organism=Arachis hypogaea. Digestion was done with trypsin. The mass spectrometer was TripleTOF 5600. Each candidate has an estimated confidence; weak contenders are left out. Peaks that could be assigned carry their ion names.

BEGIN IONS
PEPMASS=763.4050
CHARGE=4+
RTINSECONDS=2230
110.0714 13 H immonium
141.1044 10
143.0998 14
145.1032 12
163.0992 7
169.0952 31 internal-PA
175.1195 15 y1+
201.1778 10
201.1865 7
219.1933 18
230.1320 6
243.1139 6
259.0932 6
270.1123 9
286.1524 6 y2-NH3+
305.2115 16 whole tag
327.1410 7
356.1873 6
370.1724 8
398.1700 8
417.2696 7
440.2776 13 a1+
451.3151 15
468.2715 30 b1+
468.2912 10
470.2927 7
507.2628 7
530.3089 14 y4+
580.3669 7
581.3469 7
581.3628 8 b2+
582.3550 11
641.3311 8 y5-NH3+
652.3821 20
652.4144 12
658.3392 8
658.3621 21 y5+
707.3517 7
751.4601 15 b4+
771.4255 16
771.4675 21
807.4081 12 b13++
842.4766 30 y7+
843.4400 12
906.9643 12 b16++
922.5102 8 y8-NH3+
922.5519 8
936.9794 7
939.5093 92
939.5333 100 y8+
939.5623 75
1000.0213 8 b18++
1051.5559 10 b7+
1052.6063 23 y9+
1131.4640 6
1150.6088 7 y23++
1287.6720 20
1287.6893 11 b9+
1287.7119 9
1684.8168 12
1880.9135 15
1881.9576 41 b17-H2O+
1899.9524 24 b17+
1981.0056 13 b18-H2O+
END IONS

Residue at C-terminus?
R, that is, arginine.

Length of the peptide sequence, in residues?
Its length is 27 residues.

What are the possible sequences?
  (itraq8)-YIAVGNEVHPGDGAAGSVLPAIQNIQR (99%)